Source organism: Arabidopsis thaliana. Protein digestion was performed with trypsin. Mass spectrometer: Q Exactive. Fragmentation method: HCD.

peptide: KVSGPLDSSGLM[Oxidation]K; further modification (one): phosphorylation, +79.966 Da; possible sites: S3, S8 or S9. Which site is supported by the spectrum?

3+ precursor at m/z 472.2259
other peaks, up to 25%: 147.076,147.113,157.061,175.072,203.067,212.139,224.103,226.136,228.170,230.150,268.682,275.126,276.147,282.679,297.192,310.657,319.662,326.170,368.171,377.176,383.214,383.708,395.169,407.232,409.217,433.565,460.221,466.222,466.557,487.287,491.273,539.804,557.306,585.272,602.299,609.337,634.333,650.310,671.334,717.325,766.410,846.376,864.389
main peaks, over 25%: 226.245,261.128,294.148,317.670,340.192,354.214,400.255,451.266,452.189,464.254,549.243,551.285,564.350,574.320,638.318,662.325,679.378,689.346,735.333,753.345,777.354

Site assignment: S3 (KVS[Phospho]GPLDSSGLM[Oxidation]K). A fit to b4 at 452.189, y6 at 638.318 and y7 at 753.345 is obtained with S3 and not with S8. Evidence: y5 at 551.285, y6 at 638.318 and y7 at 753.345. Fits S3. Does not fit S9.

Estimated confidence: confident, 99%
Ions assigned: 464.254 y4 | 638.318 y6 | 753.345 y7 | 551.285 y5 | 452.189 b4 | 777.354 b7 | 549.243 b5 | 261.128 int(LM[Oxidation]) | 354.214 b4-H3PO4 | 451.266 b5-H3PO4 | 662.325 b6 | 340.192 b7-H3PO4++ | 564.350 b6-H3PO4 | 735.333 y7-H2O | 574.320 y6-CH4SO | 679.378 b7-H3PO4 | 400.255 y4-CH4SO | 689.346 y7-CH4SO | 294.148 y2 | 466.557 parent-H2O+++ M+1 | 319.662 y6++ | 466.222 parent-H2O+++ | 175.072 int(SS) | 487.287 y5-CH4SO | 228.170 b2 | 368.171 y7-H2O++ | 147.113 y1 | 407.232 y3 | 846.376 b8-H2O | 276.147 y5++ | 310.657 y6-H2O++ | 226.136 b5-H3PO4++ | 383.708 b8-H3PO4++ | 275.126 b5++ | 297.192 b3-H3PO4 | 147.076 int(SS-CO) | 230.150 y2-CH4SO | 203.067 int(DS) | 157.061 int(SS-H2O) | 282.679 b6-H3PO4++ | 634.333 a6 | 395.169 b3 | 864.389 b8 | 377.176 y7++ | 326.170 int(PLD) | 766.410 b8-H3PO4